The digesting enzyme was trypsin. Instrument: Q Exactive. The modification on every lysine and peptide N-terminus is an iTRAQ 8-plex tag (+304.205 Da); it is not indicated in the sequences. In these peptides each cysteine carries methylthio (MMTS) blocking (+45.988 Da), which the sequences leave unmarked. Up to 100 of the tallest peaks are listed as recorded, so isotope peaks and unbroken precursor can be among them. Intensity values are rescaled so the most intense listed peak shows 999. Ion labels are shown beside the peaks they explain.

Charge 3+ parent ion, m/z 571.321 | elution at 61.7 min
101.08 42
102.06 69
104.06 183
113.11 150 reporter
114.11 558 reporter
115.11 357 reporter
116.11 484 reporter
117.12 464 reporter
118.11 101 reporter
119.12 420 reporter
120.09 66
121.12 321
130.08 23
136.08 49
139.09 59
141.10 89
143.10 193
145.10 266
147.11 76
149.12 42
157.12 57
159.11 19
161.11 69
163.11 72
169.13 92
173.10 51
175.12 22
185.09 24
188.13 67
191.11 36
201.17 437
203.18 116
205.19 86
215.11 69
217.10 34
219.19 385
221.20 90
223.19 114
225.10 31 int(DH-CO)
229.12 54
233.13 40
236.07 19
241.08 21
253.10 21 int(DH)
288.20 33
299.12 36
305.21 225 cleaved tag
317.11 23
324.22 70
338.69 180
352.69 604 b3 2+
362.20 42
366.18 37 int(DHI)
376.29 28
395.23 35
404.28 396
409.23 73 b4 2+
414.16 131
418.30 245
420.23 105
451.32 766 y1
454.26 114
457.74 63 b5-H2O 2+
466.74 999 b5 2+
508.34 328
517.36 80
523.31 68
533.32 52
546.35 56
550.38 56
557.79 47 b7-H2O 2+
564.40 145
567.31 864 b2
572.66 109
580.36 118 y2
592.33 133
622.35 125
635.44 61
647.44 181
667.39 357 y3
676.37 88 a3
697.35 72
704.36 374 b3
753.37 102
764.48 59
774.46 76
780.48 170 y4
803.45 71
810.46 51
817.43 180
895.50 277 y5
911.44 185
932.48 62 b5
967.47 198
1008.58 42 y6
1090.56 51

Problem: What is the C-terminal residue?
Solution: Lysine, symbol K.

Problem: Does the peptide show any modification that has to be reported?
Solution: The answer is no.

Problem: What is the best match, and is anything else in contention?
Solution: FDHIDISEK [almost certain]

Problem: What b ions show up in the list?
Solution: b2, b3, b4 and b5.

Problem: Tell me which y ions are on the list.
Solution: y1, y2, y3, y4, y5 and y6.

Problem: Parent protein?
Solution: Putative Heat shock protein 70 family (Lalb_Chr14g0373401, A0A6A4PG93, Lupinus albus), residues 727 to 735 (other genes whose proteins hold it: 2).

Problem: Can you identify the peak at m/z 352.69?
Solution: Peak at m/z 352.69, assigned b3 2+: the first 3 residues (FDH), charge 2+.